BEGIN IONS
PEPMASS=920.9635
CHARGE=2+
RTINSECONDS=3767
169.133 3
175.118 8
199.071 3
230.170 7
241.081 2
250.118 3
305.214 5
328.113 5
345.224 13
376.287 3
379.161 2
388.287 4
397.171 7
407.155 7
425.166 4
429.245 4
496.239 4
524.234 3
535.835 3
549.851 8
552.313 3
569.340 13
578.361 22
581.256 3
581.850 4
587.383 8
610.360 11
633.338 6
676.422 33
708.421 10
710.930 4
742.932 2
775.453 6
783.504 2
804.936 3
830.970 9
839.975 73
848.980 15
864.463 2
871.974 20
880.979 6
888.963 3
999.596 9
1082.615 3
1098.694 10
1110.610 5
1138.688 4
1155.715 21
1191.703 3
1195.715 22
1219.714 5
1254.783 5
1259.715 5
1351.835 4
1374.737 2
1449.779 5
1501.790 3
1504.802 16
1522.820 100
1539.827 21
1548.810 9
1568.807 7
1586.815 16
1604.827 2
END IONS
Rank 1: (+42.01)-SES(+79.97)PVGPK(+304.21)PTM(+15.99)LR
Confidence: 95%
Mods: acetylation on the N-terminus, phosphorylation on S3, a TMTpro tag on K8 and oxidation on M11
Error: -0.1 ppm
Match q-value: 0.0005
Residues whose order the peaks leave open: S1-S3, P4-V5, P7-K8, P9-L12
Peak annotations: 175.118 [y1] | 241.081 [b2-H2O] | 305.214 [intact tag] | 328.113 [b3-H3PO4] | 425.166 [b4-H3PO4] | 524.234 [b5-H3PO4] | 549.851 [y7-CH4SO^2] | 569.340 [y5-CH4SO] | 578.361 [y8-CH4SO^2] | 581.256 [b6-H3PO4] | 581.850 [y7^2] | 610.360 [y8^2] | 633.338 [y5] | 676.422 [y10-CH4SO^2] | 708.421 [y10^2] | 742.932 [y11-H3PO4^2] | 871.974 [parent-H3PO4^2] | 888.963 [parent-CH4SO^2] | 1098.694 [y7-CH4SO] | 1110.610 [b8-H3PO4] | 1155.715 [y8-CH4SO] | 1219.714 [y8] | 1254.783 [y9-CH4SO] | 1351.835 [y10-CH4SO]

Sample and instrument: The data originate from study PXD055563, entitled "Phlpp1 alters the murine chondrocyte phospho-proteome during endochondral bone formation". The specimen is from Mus musculus. Sample conditions: material: chondrocytes; extract: phosphopeptide enriched (Fe-NTA); fraction: 02. The proteins were cleaved with trypsin. Mass spectrometer used: Orbitrap Fusion Lumos.